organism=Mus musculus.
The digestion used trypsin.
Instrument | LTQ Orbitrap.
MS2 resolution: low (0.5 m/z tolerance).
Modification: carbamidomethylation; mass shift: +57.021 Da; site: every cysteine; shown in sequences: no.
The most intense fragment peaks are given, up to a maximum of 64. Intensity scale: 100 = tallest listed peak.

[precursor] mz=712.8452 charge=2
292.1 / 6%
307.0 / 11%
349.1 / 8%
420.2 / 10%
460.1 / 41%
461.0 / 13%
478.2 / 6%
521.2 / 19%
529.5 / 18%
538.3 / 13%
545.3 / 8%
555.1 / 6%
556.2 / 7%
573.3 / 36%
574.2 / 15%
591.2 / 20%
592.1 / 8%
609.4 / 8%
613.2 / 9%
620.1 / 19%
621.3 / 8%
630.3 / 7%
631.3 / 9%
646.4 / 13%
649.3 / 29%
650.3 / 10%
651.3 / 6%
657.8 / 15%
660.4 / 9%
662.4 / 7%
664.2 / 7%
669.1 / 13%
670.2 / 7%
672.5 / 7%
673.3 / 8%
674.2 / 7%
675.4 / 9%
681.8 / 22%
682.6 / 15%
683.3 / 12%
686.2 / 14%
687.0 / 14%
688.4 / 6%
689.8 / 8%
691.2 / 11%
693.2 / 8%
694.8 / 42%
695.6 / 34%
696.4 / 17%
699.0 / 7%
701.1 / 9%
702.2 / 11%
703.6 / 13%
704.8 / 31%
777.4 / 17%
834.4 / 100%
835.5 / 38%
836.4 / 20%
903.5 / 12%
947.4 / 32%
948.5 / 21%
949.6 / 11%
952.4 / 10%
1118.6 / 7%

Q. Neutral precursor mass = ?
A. (m/z − 1.00728) × 2 = 1423.676 Da.

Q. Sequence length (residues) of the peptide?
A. The peptide is 12 residues long.

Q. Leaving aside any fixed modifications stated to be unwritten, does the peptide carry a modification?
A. No modification to report.

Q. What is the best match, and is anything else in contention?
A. EGYQLGQQTLCK 0.99

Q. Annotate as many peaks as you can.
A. 834.4 is y7, 460.1 is b4-H2O, 835.5 is y7 M+1, 573.3 is b5-H2O, 947.4 is y8, 704.8 is precursor-NH3^2, 649.3 is y5, 948.5 is y8 M+1, 591.2 is b5, 521.2 is y4, 777.4 is y6, 538.3 is y9^2, 461.0 is b4-H2O M+1, 307.0 is y2, 420.2 is y3, 650.3 is y5 M+1, 631.3 is y5-H2O or b6-NH3, 592.1 is b5 M+1, 630.3 is b6-H2O, 1118.6 is b10, 478.2 is b4

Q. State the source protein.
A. Probable helicase senataxin (Setx, A2AKX3), residues 545 to 556.